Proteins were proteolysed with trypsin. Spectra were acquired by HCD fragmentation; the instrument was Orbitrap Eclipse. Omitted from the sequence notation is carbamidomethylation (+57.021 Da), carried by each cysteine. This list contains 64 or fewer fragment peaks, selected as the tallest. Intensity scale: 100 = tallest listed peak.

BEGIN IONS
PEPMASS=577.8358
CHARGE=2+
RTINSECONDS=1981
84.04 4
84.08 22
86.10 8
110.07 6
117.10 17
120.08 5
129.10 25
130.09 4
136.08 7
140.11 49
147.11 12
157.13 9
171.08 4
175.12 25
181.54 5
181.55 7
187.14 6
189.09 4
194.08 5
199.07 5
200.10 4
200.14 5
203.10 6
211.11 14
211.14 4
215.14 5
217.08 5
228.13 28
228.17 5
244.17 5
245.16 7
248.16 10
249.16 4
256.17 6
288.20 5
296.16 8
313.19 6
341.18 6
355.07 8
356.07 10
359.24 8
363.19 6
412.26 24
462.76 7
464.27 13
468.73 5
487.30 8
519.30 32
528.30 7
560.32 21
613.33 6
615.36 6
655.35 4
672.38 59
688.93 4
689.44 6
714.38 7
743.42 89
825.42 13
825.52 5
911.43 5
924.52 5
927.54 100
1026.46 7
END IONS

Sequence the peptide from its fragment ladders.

The precursor, m/z 577.8358 with charge state 2+, has neutral mass 1153.657 Da.

Starting from water plus a proton (19.018), the y series reads from the C-terminus:
y1 175.12: +156.10 = R
y2 288.20: +113.08 = L/I
y3 359.24: +71.04 = A
y4 487.30: +128.06 = Q
y5 615.36: +128.06 = Q
y6 672.38: +57.02 = G
y7 743.42: +71.04 = A
y(n) 927.54: +184.12 = possibly A + L/I (order not shown)
Between the last y ion and the whole peptide (MH+): 227.12 = possibly A + R, or L/I + N, or Q + V (order not shown)

The b ions, taken from the N-terminus, build up from a proton (1.007):
b2 228.13: +227.12 = possibly A + R, or L/I + N, or Q + V (order not shown)
b(n) 412.26: +184.13 = possibly A + L/I (order not shown)

Combined: (227.12 Da)(184.13 Da)AGQQALR. These steps give only the mass of each gap. Read L as L or I.

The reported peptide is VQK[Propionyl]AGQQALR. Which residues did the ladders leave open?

227.12 Da is VQ, whose residues add up to 227.127.
184.13 Da is K[Propionyl], whose residues add up to 184.121.
The peptide's calculated mass is 1153.657 Da.

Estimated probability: 90%
Matched peaks:
* 84.04 = immonium Q-17
* 86.10 = immonium L/I
* 175.12 = y1
* 200.10 = internal QA
* 200.14 = a2
* 211.11 = b2-17
* 228.13 = b2
* 228.17 = internal K[Propionyl]A-28
* 256.17 = internal K[Propionyl]A
* 288.20 = y2
* 313.19 = internal QK[Propionyl]
* 359.24 = y3
* 412.26 = b3
* 464.27 = y8^2+
* 487.30 = y4
* 528.30 = y9^2+
* 615.36 = y5
* 655.35 = y6-17
* 672.38 = y6
* 743.42 = y7
* 927.54 = y8